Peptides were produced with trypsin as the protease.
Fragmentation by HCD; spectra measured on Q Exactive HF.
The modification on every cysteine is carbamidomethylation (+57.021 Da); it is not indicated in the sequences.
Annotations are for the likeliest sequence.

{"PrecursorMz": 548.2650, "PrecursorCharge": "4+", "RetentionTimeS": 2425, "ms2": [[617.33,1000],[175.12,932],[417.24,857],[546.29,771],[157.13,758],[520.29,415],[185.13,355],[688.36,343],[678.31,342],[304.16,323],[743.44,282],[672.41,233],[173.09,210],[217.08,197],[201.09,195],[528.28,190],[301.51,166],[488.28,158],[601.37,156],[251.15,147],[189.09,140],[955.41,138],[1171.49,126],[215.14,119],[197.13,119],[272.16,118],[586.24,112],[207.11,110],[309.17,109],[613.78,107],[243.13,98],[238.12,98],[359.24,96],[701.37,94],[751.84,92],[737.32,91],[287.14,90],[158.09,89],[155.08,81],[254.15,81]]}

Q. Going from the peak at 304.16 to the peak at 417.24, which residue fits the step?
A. A difference of 113.08 is observed; it matches leucine or isoleucine (L/I), residue mass 113.08.

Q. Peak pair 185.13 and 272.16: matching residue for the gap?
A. The difference is 87.03, which corresponds to serine (S), residue mass 87.03.

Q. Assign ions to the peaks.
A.
175.12,y1 +R
304.16,y2 +E
417.24,y3 +L
546.29,y4 +E
617.33,y5 +A
688.36,y6 +A
185.13,b2 +AL
272.16,b3 +S
613.78,b12^2
678.31,b13^2 +E
751.84,b14^2 +F
158.09,y1-NH3
287.14,y2-NH3
528.28,y4-H2O
254.15,b3-H2O
157.13,a2
173.09,int. AE-CO
189.09,int. SE-CO
201.09,int. AE
215.14,int. EL-CO
217.08,int. SE
243.13,int. EL

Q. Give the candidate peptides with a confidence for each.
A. ALSEGTDKHSAEEFAAELER
Confidence in the match: 99%